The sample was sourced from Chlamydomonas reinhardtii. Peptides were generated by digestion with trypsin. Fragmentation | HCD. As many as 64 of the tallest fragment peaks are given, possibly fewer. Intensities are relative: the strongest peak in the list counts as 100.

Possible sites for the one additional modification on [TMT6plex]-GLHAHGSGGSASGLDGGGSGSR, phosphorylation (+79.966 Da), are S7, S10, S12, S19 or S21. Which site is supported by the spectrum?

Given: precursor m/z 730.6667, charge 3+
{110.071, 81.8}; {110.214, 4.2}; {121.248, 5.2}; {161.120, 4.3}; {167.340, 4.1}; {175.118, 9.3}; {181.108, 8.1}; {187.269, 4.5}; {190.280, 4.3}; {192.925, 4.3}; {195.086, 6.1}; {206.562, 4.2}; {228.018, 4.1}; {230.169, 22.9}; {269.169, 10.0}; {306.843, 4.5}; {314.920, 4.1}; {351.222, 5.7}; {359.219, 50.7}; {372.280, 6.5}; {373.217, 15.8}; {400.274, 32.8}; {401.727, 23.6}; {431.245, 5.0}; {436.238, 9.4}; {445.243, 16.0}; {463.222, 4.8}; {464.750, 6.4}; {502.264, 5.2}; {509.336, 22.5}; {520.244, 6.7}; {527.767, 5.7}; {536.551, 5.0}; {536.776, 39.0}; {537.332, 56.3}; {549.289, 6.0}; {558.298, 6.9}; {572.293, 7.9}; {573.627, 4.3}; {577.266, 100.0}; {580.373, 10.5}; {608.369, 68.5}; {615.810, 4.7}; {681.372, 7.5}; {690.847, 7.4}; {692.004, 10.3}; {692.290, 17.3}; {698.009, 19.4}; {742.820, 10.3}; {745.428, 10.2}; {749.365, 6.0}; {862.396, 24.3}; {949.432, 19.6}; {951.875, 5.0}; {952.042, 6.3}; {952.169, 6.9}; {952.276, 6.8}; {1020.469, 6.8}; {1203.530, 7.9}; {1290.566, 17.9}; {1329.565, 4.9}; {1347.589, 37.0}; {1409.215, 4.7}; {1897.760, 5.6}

There is a fit between y11 at 949.432 and y12 at 1020.469 and S10, and none between y11 at 949.432 and y12 at 1020.469 and S12. A modification at S10 accounts for b7^2 at 445.243 and b9^2 at 502.264, whereas one at S7 does not. The observation of y7 at 577.266, y10 at 862.396 and y11 at 949.432 is consistent with S10 and inconsistent with S19. The site is S10, that is, [TMT6plex]-GLHAHGSGGS[Phospho]ASGLDGGGSGSR.

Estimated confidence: 0.95
Peak assignments:
110.071 immonium H
175.118 y1
195.086 internal HG
230.169 tag ion
269.169 b3^2
372.280 a2
373.217 b5^2
400.274 b2
401.727 b6^2
436.238 b7-H2O^2
445.243 b7^2
463.222 y5
464.750 b8-H2O^2
502.264 b9^2
509.336 a3
520.244 y6
536.776 b10-H3PO4^2
537.332 b3
572.293 b11-H3PO4^2
577.266 y7
580.373 a4
608.369 b4
615.810 b12-H3PO4^2
692.290 y8
698.009 precursor-H3PO4^3
742.820 y18-H3PO4^2
745.428 b5
862.396 y10
949.432 y11
1020.469 y12
1203.530 y15-H3PO4
1290.566 y16-H3PO4
1347.589 y17-H3PO4